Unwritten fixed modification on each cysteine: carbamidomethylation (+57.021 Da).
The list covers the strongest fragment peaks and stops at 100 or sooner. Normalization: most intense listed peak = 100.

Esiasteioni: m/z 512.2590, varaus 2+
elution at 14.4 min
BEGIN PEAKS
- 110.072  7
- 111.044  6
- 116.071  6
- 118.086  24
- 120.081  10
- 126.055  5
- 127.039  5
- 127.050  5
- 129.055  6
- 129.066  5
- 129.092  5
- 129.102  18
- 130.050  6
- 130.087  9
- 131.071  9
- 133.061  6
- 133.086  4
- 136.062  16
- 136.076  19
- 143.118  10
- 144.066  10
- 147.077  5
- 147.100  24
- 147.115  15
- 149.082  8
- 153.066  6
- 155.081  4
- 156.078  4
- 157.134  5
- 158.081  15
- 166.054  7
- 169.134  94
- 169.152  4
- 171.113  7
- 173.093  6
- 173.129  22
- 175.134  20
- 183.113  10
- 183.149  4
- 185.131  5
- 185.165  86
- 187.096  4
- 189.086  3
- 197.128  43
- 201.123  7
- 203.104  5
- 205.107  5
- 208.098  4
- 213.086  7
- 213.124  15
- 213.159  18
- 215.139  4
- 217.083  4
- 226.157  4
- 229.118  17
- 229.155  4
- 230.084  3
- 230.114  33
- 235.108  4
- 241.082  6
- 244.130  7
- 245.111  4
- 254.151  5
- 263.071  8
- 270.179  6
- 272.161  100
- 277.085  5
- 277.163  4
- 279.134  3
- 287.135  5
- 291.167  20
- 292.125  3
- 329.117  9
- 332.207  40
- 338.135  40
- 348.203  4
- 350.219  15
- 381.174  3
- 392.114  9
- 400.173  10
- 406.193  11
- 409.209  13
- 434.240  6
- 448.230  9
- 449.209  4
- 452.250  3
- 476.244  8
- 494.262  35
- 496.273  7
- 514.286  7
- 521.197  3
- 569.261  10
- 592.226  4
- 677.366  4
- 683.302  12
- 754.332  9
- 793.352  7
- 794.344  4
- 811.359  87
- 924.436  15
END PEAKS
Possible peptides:
  VLGANYDGSK: 99%
Precursor mass error: +0.2 ppm
Explained intensity: 27%
Backbone bonds with an ion: 8 of 9
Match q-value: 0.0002
Order not shown by the fragments: G8-S9
Interpreted peaks: {"147.115": "y1", "291.167": "y3", "406.193": "y4", "569.261": "y5", "683.302": "y6", "754.332": "y7", "811.359": "y8", "924.436": "y9", "213.159": "b2", "270.179": "b3", "129.102": "y1-18", "130.087": "y1-17", "793.352": "y8-18", "794.344": "y8-17", "185.165": "a2", "136.076": "immonium Y"}

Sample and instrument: The digest was prepared with trypsin. Which instrument and fragmentation? Orbitrap Exploris 240 and HCD.